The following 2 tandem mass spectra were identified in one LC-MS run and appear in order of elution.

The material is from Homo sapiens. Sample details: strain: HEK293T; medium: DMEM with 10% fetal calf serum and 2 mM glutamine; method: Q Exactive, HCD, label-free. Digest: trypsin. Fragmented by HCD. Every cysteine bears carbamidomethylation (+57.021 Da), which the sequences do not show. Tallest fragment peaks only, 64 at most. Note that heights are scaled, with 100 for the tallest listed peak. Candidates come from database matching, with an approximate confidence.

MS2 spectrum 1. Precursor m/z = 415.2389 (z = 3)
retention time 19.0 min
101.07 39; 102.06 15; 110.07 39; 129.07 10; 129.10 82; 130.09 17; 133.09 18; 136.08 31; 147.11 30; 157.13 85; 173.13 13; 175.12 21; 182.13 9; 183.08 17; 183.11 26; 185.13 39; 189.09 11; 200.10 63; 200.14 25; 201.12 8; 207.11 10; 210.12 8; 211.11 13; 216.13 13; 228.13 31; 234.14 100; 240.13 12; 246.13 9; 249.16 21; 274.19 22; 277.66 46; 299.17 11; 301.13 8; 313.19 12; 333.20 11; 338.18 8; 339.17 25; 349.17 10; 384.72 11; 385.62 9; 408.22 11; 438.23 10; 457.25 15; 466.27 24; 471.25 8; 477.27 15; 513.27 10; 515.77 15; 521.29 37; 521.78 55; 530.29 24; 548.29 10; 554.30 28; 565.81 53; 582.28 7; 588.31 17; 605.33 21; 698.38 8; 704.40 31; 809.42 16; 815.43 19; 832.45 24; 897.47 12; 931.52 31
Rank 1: LAQVQVQKDSK
Estimated probability: 0.99
Labelled peaks:
101.07 39 [Q immonium]; 102.06 15 [none]; 110.07 39 [none]; 129.07 10 [none]; 129.10 82 [y1-H2O]; 130.09 17 [y1-NH3]; 133.09 18 [none]; 136.08 31 [none]; 147.11 30 [y1]; 157.13 85 [a2]; 173.13 13 [none]; 175.12 21 [none]; 182.13 9 [none]; 183.08 17 [none]; 183.11 26 [none]; 185.13 39 [b2]; 189.09 11 [none]; 200.10 63 [internal AQ]; 200.14 25 [internal QV-CO]; 201.12 8 [none]; 207.11 10 [none]; 210.12 8 [none]; 211.11 13 [none]; 216.13 13 [y2-H2O]; 228.13 31 [internal QV]; 234.14 100 [y2]; 240.13 12 [none]; 246.13 9 [none]; 249.16 21 [none]; 274.19 22 [none]; 277.66 46 [none]; 299.17 11 [internal AQV]; 301.13 8 [none]; 313.19 12 [b3]; 333.20 11 [none]; 338.18 8 [none]; 339.17 25 [none]; 349.17 10 [y3]; 384.72 11 [none]; 385.62 9 [none]; 408.22 11 [none]; 438.23 10 [none]; 457.25 15 [none]; 466.27 24 [y8(2+)]; 471.25 8 [none]; 477.27 15 [y4]; 513.27 10 [none]; 515.77 15 [none]; 521.29 37 [y9-H2O(2+)]; 521.78 55 [y9-NH3(2+)]; 530.29 24 [y9(2+)]; 548.29 10 [none]; 554.30 28 [none]; 565.81 53 [y10(2+)]; 582.28 7 [none]; 588.31 17 [none]; 605.33 21 [y5]; 698.38 8 [none]; 704.40 31 [y6]; 809.42 16 [none]; 815.43 19 [y7-NH3]; 832.45 24 [y7]; 897.47 12 [none]; 931.52 31 [y8]

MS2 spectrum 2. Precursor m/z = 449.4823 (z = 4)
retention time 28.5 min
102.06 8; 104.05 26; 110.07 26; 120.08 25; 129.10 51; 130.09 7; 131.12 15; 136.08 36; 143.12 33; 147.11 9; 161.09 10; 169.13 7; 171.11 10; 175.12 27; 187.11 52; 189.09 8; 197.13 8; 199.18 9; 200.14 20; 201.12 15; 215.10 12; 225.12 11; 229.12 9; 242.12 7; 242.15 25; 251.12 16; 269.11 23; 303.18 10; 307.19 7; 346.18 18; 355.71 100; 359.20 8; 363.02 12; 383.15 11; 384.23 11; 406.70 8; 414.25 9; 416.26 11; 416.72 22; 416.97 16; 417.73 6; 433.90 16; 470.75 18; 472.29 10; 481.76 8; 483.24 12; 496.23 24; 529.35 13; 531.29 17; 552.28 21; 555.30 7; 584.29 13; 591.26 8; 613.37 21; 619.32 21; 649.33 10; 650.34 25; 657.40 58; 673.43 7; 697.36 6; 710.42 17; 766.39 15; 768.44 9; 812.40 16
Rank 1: MHNIPVYKDITHGNR
Estimated probability: 0.99
Labelled peaks:
102.06 8 [none]; 104.05 26 [M immonium]; 110.07 26 [H immonium]; 120.08 25 [none]; 129.10 51 [none]; 130.09 7 [none]; 131.12 15 [none]; 136.08 36 [Y immonium]; 143.12 33 [none]; 147.11 9 [none]; 161.09 10 [none]; 169.13 7 [none]; 171.11 10 [none]; 175.12 27 [y1]; 187.11 52 [none]; 189.09 8 [none]; 197.13 8 [none]; 199.18 9 [none]; 200.14 20 [none]; 201.12 15 [none]; 215.10 12 [none]; 225.12 11 [none]; 229.12 9 [none]; 242.12 7 [y4(2+)]; 242.15 25 [none]; 251.12 16 [none]; 269.11 23 [b2]; 303.18 10 [none]; 307.19 7 [none]; 346.18 18 [y3]; 355.71 100 [none]; 359.20 8 [none]; 363.02 12 [none]; 383.15 11 [b3]; 384.23 11 [none]; 406.70 8 [y7(2+)]; 414.25 9 [none]; 416.26 11 [none]; 416.72 22 [y14(4+)]; 416.97 16 [y14(4+) iso1]; 417.73 6 [none]; 433.90 16 [y11(3+)]; 470.75 18 [y8(2+)]; 472.29 10 [none]; 481.76 8 [none]; 483.24 12 [y4]; 496.23 24 [b4]; 529.35 13 [none]; 531.29 17 [none]; 552.28 21 [y9(2+)]; 555.30 7 [y14(3+)]; 584.29 13 [y5]; 591.26 8 [none]; 613.37 21 [none]; 619.32 21 [none]; 649.33 10 [none]; 650.34 25 [y11(2+)]; 657.40 58 [none]; 673.43 7 [none]; 697.36 6 [none]; 710.42 17 [none]; 766.39 15 [none]; 768.44 9 [none]; 812.40 16 [y7]